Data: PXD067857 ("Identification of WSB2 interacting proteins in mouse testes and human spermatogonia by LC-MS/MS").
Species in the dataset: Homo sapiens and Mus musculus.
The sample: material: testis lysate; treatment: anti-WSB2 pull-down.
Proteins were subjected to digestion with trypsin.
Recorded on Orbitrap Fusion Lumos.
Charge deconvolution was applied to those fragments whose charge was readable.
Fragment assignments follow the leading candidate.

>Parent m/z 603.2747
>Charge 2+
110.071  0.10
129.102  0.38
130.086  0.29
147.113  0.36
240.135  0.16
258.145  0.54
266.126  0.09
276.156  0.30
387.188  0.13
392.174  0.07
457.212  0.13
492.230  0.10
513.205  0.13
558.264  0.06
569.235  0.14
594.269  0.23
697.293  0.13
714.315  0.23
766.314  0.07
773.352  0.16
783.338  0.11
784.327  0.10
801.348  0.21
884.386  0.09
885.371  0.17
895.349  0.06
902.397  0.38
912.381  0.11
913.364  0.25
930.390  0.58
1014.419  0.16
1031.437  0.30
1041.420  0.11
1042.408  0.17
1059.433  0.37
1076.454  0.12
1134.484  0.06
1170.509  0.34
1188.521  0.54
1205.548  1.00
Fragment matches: 129.10 [y1-H2O] | 130.09 [y1-NH3] | 147.11 [y1] | 258.15 [y2-H2O] | 276.16 [y2] | 387.19 [y3-H2O] | 392.17 [b7-H2O(2+)] | 457.21 [b4] | 492.23 [y4] | 569.24 [b5-NH3] | 594.27 [precursor-H2O(2+)] | 697.29 [b6-NH3] | 714.32 [b6] | 773.35 [a7] | 783.34 [b7-H2O] | 784.33 [b7-NH3] | 801.35 [b7] | 902.40 [a8] | 912.38 [b8-H2O] | 913.36 [b8-NH3] | 930.39 [b8] | 1031.44 [a9] | 1041.42 [b9-H2O] | 1042.41 [b9-NH3] | 1059.43 [b9]
Leading candidate: QGRDEQSEEK - near certain, 99%
PTMs: none
Formula: C46H76N16O22
Calculated mass: 1204.5320 Da
Mass error: +2.4 ppm
Explained intensity: 65%
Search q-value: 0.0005
Precursor neutral mass: 1204.535 Da
Specificity: one end was not made by the enzyme
Residues whose order the peaks leave open: Q1-D4, E5-Q6